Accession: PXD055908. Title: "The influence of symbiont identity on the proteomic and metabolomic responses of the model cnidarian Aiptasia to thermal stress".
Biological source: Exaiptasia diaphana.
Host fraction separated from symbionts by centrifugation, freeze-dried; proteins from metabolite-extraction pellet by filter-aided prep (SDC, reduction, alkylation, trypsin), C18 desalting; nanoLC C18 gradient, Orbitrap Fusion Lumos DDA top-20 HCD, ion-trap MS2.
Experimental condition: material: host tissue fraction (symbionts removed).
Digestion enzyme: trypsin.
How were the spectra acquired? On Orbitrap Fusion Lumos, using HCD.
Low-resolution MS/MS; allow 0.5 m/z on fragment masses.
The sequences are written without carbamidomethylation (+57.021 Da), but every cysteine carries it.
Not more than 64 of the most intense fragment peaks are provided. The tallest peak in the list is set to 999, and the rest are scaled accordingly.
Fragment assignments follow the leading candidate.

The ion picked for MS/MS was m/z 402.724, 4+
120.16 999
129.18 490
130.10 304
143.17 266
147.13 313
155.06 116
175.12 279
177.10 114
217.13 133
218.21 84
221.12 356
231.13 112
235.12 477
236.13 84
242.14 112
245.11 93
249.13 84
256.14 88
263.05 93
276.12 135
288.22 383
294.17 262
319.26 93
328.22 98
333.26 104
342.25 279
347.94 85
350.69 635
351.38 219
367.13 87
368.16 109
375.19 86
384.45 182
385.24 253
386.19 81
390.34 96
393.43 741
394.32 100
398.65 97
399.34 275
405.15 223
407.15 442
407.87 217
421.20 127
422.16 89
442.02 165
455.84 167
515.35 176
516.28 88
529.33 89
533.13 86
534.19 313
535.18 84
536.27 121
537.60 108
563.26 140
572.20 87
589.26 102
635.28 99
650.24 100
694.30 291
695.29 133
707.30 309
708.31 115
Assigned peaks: y(1) at 147.13, y(2) at 294.17, b(3) at 333.26, b(6)^2 at 350.69, b(7)^2 at 407.15, b(8)^2 at 455.84, b(9)^2 at 529.33, y(1)-18 at 129.18, y(8)^2 or y(4)-18 at 533.13, immonium F at 120.16
Hits: {"KGFPNRIPFQEFK": "very strong"}
PTMs: none
Chemical formula: C77H114N20O18
Calculated monoisotopic mass: 1606.8620 Da
Bond coverage: 7 of 12
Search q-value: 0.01
Observed mass: 1606.867 Da
Residues whose order the peaks leave open: K1-F3, P4-R6, Q10-E11